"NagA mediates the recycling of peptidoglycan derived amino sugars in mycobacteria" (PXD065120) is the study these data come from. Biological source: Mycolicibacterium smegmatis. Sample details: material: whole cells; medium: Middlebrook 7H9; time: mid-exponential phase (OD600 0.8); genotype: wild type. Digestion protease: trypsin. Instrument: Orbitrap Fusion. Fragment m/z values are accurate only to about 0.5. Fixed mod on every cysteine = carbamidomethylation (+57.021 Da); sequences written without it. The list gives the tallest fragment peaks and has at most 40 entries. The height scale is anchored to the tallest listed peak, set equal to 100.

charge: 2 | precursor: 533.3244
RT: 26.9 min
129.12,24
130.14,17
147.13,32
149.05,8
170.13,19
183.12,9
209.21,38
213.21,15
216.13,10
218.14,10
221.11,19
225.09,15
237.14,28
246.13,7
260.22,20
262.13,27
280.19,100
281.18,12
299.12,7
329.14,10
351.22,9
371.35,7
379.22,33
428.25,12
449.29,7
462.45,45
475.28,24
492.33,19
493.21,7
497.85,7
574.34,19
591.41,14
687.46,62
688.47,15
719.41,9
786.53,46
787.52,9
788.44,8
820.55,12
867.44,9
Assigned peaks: y1 (147.13), y2 (260.22), y4 (475.28), y5 (574.34), y6 (687.46), y7 (786.53), y8^2+ (462.45), y9^2+ (497.85), b3 (280.19), b4 (379.22), b5 (492.33), b6 (591.41), y1-H2O (129.12), y3-NH3 (371.35), b3-H2O (262.13), a4 (351.22), b5 iso1 (493.21), y6 iso1 (688.47), y7 iso1 (787.52)
Sequence: AAHVLVSQIK
How sure: 99%
Other candidates: none close
Precursor mass error: +0.0 ppm
Observed mass: 1064.634 Da